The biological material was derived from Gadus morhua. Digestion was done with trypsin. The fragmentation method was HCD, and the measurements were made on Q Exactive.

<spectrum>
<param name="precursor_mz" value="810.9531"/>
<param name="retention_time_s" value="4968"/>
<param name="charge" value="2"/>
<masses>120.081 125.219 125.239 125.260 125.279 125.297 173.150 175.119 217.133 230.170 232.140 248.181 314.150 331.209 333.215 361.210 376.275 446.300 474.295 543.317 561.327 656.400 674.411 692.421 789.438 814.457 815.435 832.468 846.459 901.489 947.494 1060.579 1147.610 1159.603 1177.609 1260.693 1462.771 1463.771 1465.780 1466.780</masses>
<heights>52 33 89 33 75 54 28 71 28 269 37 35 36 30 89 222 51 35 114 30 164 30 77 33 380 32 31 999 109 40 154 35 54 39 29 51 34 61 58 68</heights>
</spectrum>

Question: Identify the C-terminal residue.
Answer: R (arginine).

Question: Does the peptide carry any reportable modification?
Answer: Yes, it bears a TMT 6/10/11-plex tag on the N-terminus and deamidation on N5.

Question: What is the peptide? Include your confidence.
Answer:
1) (tmt)-MLSLN(deam)GPFSIVGR 0.99

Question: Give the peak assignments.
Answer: 120.08: Imm-F | 175.12: y1 | 230.17: whole tag | 232.14: y2 | 331.21: y3 | 333.22: a1 | 361.21: b1 | 446.30: a2 | 474.30: b2 | 543.32: b3-H2O | 561.33: b3 | 656.40: b4-H2O | 674.41: b4 | 789.44: b5 | 814.46: y8-H2O | 815.44: y8-NH3 | 832.47: y8 | 846.46: b6 | 947.49: y9 | 1060.58: y10 | 1147.61: y11 | 1159.60: b9-H2O | 1177.61: b9 | 1260.69: y12